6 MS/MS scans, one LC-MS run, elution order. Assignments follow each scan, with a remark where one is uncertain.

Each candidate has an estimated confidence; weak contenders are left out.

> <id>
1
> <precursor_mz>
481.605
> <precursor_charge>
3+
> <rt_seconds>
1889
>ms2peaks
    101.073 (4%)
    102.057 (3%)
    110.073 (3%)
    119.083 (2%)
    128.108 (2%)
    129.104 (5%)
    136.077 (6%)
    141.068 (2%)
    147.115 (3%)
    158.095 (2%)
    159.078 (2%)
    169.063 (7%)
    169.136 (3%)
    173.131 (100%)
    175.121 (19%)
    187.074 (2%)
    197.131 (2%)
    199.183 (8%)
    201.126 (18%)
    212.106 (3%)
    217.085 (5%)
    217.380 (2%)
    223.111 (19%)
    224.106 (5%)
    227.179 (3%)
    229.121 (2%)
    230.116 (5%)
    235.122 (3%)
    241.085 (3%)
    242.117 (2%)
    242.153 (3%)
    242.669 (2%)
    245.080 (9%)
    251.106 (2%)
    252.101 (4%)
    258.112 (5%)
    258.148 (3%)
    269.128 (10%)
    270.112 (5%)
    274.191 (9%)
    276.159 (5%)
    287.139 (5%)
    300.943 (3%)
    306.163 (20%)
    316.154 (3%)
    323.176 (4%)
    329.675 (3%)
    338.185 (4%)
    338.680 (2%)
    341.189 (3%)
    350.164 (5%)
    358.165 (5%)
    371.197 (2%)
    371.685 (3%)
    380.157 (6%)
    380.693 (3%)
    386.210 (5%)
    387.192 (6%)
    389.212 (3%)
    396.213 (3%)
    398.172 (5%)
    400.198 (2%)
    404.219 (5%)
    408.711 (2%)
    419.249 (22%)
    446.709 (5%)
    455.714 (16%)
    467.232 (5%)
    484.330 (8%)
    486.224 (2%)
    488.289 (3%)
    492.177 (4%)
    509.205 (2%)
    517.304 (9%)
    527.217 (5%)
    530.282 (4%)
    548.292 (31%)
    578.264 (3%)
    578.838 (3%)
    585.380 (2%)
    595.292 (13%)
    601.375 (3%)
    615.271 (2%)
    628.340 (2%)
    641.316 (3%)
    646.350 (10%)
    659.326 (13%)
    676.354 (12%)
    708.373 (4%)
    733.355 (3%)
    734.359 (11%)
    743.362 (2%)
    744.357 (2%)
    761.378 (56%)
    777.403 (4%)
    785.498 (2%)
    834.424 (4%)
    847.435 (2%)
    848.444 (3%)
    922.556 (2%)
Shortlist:
  KVANENGQIVDVR isolated at M+1 [50%]
Precursor neutral mass: 1441.793 Da (M+1 peak)
Fragment ions:
  101.073 imm Q
  102.057 imm E
  158.095 y1-NH3
  175.121 y1
  274.191 y2
  488.289 y4
  601.375 y5

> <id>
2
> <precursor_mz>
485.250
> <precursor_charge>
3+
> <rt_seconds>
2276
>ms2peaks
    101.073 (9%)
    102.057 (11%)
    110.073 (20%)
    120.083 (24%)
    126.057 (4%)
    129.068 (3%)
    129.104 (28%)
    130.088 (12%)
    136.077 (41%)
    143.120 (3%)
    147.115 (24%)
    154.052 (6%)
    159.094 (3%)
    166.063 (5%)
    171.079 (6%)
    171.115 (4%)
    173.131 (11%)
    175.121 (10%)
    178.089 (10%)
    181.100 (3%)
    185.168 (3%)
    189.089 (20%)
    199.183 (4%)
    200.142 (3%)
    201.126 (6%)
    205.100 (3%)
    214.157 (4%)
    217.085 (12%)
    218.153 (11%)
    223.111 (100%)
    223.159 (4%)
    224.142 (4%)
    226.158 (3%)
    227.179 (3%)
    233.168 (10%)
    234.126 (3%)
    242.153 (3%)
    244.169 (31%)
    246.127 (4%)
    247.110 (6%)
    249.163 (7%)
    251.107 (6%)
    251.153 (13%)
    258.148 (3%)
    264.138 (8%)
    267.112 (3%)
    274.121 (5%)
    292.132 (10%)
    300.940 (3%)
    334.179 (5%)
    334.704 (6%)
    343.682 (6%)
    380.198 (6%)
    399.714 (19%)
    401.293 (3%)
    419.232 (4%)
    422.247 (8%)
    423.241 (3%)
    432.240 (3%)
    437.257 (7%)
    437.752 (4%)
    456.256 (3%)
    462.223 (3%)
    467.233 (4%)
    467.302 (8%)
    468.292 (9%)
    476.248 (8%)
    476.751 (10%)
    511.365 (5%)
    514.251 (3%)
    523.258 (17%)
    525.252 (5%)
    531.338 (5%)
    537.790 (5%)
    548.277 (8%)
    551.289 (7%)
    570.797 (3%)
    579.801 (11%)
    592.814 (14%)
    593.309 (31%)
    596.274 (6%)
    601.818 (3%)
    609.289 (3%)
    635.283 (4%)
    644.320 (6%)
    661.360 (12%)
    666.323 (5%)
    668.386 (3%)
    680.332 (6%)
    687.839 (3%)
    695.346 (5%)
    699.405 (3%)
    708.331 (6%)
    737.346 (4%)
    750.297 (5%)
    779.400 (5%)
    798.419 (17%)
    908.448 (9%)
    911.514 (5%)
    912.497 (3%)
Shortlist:
  SYQYIHLENSAK isolated at M+1 [99%]
Elemental formula: C65H97N17O21; Cleavages seen: 9 of 11; Precursor neutral mass: 1452.728 Da (M+1 peak)
Fragment ions:
  101.073 imm Q
  102.057 imm E
  110.073 imm H
  129.104 y1-H2O
  130.088 y1-NH3
  136.077 imm Y
  147.115 y1
  200.142 y2-H2O
  201.126 y2-NH3
  218.153 y2
  223.111 a2
  251.107 b2
  380.198 HLE internal
  399.714 y7 2+
  419.232 y4
  456.256 y8 2+
  537.790 y9 2+
  548.277 y5
  592.814 y10-H2O 2+
  593.309 y10-NH3 2+
  601.818 y10 2+
  609.289 b10-H2O 2+
  661.360 y6
  798.419 y7
  911.514 y8

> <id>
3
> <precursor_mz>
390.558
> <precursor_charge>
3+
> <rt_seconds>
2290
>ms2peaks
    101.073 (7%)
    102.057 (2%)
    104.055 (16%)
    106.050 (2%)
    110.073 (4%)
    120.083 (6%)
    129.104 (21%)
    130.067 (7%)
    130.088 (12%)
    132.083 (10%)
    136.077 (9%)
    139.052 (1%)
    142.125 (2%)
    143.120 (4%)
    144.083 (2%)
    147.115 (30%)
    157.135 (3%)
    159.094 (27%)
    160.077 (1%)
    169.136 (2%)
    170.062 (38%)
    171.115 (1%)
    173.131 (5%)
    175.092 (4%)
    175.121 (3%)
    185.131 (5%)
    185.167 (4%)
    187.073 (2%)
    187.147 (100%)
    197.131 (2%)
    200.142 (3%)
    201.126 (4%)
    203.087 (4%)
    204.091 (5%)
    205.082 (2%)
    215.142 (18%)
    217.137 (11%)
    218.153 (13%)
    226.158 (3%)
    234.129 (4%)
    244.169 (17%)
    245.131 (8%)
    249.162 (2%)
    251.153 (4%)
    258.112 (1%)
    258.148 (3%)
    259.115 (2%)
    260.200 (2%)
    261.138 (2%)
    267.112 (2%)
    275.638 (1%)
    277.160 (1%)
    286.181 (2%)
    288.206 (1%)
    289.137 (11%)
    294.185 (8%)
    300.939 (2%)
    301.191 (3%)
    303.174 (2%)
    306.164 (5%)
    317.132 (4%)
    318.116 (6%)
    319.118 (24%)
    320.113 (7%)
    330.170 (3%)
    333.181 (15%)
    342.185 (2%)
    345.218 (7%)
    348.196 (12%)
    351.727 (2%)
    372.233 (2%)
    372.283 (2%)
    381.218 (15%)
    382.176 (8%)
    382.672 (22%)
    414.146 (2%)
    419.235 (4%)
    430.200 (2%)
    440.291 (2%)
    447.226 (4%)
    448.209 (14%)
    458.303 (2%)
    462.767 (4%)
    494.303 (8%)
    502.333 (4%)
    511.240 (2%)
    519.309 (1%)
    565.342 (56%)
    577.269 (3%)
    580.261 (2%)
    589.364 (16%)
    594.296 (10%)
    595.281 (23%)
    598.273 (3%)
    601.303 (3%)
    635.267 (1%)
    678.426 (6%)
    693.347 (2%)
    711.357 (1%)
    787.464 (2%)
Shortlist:
  MLHESLITPK isolated at M+1 [99%]
Elemental formula: C52H89N13O15S; Cleavages seen: 9 of 9; Precursor neutral mass: 1168.652 Da (M+1 peak)
Fragment ions:
  102.057 imm E
  104.055 imm M
  110.073 imm H
  129.104 y1-H2O
  130.088 y1-NH3
  147.115 y1
  217.137 a2
  226.158 y2-H2O
  244.169 y2
  345.218 y3
  440.291 y4-H2O
  458.303 y4
  462.767 y8 2+
  511.240 b4
  519.309 y9 2+
  580.261 b5-H2O
  598.273 b5
  693.347 b6-H2O
  711.357 b6
  787.464 y7

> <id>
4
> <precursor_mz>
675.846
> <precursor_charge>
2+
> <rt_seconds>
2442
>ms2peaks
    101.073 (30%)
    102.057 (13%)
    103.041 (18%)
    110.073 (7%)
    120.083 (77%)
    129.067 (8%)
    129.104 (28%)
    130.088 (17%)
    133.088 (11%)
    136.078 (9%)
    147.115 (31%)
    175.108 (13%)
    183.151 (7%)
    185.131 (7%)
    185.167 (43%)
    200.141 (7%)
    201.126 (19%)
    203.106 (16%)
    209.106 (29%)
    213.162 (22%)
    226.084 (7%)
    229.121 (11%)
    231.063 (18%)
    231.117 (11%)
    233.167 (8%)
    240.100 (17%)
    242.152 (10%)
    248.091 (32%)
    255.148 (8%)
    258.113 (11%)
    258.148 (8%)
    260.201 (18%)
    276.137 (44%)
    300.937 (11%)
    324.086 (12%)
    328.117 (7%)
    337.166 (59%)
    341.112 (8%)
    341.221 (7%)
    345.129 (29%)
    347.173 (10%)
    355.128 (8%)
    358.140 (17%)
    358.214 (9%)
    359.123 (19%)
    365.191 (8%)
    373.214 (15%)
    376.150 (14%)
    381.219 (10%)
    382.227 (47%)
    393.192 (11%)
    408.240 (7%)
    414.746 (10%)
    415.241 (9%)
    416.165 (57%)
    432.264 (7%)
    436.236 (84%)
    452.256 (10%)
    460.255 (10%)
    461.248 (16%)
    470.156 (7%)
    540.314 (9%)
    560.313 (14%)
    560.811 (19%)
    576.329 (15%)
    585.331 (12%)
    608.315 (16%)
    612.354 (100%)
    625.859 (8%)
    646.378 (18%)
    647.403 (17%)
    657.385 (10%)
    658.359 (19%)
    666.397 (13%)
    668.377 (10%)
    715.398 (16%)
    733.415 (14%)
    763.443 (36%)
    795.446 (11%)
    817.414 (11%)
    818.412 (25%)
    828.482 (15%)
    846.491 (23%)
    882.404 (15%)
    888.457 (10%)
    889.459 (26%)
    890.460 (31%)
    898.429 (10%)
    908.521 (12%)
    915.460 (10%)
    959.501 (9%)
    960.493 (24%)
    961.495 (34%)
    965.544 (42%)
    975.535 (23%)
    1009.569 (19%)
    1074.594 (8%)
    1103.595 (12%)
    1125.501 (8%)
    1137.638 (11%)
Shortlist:
  AHQVPLSLEQND [99%]
Elemental formula: C57H91N17O21; Cleavages seen: 8 of 11; Precursor neutral mass: 1349.677 Da
Fragment ions:
  101.073 imm Q
  102.057 imm E
  110.073 imm H
  209.106 b2
  231.063 y2-NH3
  248.091 y2
  337.166 b3
  358.140 y3-H2O
  359.123 y3-NH3
  376.150 y3
  408.240 a4
  414.746 b8-H2O 2+
  415.241 b8-NH3 2+
  436.236 b4
  646.378 b6
  715.398 b7-H2O
  733.415 b7
  828.482 b8-H2O
  846.491 b8
  898.429 y8-NH3
  915.460 y8
  975.535 b9
  1103.595 b10

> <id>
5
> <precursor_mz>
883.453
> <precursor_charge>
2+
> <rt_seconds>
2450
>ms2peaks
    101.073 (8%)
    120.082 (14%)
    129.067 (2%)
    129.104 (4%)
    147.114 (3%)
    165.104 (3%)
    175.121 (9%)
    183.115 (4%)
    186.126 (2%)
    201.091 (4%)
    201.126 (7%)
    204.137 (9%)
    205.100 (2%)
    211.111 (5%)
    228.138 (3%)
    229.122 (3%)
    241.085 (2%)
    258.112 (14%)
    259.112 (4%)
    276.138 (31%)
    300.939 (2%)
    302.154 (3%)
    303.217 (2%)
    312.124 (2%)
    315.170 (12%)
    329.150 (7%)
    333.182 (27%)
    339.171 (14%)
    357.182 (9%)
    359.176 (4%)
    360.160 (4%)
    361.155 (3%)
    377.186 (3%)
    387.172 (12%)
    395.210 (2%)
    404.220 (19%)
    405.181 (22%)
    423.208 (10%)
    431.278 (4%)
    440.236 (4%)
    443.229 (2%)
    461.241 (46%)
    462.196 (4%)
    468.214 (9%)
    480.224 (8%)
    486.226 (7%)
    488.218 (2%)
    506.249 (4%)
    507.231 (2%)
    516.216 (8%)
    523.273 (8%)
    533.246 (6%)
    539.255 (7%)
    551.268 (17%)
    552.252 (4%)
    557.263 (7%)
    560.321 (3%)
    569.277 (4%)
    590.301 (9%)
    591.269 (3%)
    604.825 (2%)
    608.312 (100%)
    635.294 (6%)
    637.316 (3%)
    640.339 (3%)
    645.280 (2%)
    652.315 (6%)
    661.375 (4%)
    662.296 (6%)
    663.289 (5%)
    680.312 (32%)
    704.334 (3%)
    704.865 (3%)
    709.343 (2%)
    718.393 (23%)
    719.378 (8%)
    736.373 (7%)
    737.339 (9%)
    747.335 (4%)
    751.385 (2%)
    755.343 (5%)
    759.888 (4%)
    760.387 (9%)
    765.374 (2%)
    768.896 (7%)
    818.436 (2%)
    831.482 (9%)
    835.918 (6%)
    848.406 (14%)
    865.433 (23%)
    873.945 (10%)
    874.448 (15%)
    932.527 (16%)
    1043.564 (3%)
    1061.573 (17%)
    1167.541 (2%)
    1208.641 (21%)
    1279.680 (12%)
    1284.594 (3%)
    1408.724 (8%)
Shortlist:
  EVQEAFETLGTEQKR isolated at M+1 [99%]
Elemental formula: C75H121N21O28; Cleavages seen: 14 of 14; Precursor neutral mass: 1764.891 Da (M+1 peak)
Fragment ions:
  101.073 imm Q
  120.082 imm F
  175.121 y1
  201.126 a2
  211.111 b2-H2O
  229.122 b2
  303.217 y2
  329.150 QEA internal
  339.171 b3-H2O
  357.182 b3
  431.278 y3
  468.214 b4-H2O
  486.226 b4
  539.255 b5-H2O
  557.263 b5
  560.321 y4
  604.825 y10 2+
  640.339 y11 2+
  661.375 y5
  704.334 b6
  704.865 y12 2+
  718.393 y6
  759.888 y13-H2O 2+
  760.387 y13-NH3 2+
  768.896 y13 2+
  818.436 y14 2+
  831.482 y7
  873.945 precursor-H2O 2+
  874.448 precursor-NH3 2+
  932.527 y8
  1043.564 y9-H2O
  1061.573 y9
  1208.641 y10
  1279.680 y11
  1408.724 y12

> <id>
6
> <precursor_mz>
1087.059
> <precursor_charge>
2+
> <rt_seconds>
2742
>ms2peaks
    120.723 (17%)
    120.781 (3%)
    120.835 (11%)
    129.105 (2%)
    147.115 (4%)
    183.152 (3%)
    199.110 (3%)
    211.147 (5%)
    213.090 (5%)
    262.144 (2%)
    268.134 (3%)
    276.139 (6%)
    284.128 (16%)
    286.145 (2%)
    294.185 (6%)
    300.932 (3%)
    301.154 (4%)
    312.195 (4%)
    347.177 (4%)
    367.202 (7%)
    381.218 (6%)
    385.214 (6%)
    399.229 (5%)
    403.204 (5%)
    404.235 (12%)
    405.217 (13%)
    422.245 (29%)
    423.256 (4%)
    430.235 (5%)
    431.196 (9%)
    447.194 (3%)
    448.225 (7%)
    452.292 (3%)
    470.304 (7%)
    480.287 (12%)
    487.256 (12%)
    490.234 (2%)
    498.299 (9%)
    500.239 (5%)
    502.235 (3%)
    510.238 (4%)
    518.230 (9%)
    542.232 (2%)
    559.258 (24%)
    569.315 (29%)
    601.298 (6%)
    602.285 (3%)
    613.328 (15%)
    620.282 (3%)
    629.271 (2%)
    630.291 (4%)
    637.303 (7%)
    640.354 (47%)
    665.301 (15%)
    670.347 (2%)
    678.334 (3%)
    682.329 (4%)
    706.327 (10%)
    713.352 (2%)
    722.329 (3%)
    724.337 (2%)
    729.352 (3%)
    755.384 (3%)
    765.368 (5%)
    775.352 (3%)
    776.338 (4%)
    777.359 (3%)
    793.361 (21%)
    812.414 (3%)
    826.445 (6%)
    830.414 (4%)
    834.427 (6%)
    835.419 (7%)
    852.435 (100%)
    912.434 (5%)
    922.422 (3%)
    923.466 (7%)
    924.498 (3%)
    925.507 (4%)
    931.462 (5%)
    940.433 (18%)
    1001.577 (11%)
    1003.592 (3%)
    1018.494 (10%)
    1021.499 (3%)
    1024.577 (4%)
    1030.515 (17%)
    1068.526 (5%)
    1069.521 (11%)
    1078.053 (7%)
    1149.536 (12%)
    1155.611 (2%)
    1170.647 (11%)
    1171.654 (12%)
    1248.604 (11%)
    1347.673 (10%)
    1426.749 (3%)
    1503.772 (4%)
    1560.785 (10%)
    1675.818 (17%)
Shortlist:
  IPTSVN(+0.98)GGVVVMSTTQNGPADK [99%]
Elemental formula: C91H153N25O34S; Cleavages seen: 19 of 21; Precursor neutral mass: 2172.103 Da
Fragment ions:
  129.105 y1-H2O
  147.115 y1
  183.152 a2
  211.147 b2
  262.144 y2
  268.134 PTS-H2O internal
  284.128 PAD internal
  286.145 PTS internal
  294.185 b3-H2O
  312.195 b3
  381.218 b4-H2O
  385.214 PTSV internal
  399.229 b4
  430.235 y4
  470.304 a5
  480.287 b5-H2O
  487.256 y5
  498.299 b5
  500.239 PTSVN(+0.98) internal
  601.298 y6
  613.328 b6
  670.347 b7
  729.352 y7
  826.445 b9
  830.414 y8
  925.507 b10
  931.462 y9
  1018.494 y10
  1021.499 y21-H2O 2+
  1024.577 b11
  1030.515 y21 2+
  1078.053 precursor-H2O 2+
  1149.536 y11
  1155.611 b12
  1248.604 y12
  1347.673 y13
  1426.749 b15-H2O
  1503.772 y15
  1560.785 y16
  1675.818 y17

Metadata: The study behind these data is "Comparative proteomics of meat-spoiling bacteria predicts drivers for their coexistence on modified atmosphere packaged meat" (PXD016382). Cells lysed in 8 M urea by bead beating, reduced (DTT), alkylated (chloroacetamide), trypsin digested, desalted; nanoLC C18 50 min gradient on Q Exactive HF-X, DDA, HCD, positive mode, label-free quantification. Experimental condition: material: bacterial cells; medium: meat simulation medium; time: exponential growth phase. Digestion protease: trypsin. Tandem mass spectra were obtained on Q Exactive HF-X by means of HCD fragmentation.